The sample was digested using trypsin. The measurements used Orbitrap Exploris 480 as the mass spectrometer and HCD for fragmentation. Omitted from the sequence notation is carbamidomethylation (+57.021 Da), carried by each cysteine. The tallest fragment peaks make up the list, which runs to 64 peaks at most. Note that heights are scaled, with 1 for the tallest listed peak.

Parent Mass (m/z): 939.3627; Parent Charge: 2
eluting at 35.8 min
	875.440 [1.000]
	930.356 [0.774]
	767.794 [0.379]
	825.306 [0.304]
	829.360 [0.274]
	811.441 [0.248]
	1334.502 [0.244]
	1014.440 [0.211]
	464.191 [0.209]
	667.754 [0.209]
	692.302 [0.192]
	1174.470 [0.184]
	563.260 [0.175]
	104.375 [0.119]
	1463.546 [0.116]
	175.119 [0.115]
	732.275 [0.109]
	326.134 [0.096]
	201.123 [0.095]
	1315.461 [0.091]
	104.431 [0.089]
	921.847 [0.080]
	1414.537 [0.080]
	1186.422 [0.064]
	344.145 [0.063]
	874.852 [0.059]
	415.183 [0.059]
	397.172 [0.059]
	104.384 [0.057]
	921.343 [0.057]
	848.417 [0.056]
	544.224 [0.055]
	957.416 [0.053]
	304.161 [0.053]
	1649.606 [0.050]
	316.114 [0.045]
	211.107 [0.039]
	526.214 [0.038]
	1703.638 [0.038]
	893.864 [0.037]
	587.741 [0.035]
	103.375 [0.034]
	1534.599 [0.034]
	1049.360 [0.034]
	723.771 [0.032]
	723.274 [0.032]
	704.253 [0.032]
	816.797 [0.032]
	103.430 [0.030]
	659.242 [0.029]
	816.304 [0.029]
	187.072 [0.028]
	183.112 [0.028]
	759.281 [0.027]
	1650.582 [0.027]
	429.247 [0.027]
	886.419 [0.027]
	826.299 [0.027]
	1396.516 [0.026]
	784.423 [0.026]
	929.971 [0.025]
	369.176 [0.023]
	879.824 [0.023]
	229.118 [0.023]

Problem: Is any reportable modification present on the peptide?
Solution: None to report.

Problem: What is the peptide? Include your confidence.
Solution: EVDAECCGQHEVCER (confidence 99%)

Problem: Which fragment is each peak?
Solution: 175.119 y_1, 187.072 int DA, 201.123 a_2, 211.107 b_2-18, 229.118 b_2, 304.161 y_2, 316.114 int DAE, 326.134 b_3-18, 344.145 b_3, 397.172 b_4-18, 415.183 b_4, 464.191 y_3, 526.214 b_5-18, 544.224 b_5, 563.260 y_4, 587.741 y_9^2, 659.242 y_10-17^2, 667.754 y_10^2, 692.302 y_5, 704.253 b_6, 723.274 y_11-18^2, 723.771 y_11-18^2 13C, 732.275 y_11^2, 759.281 y_12-17^2, 767.794 y_12^2, 816.304 y_13-18^2, 816.797 y_13-17^2, 825.306 y_13^2, 829.360 y_6, 930.356 precursor-18^2, 957.416 y_7, 1014.440 y_8, 1049.360 b_9, 1174.470 y_9, 1186.422 b_10, 1315.461 b_11, 1334.502 y_10, 1396.516 b_12-18, 1414.537 b_12, 1463.546 y_11, 1649.606 y_13

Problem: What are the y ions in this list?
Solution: y1, y2, y3, y4, y5, y6, y7, y8, y9, y10, y11, y12 and y13.

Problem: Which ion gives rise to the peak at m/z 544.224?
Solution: The signal at m/z 544.224 is annotated b_5: the first 5 residues (EVDAE), charge 1+.

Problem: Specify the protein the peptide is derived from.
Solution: Phospholipase (DWX27_11565, A0A3E4KSF2, Bacteroides intestinalis), residues 43 to 57.

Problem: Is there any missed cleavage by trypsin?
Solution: None.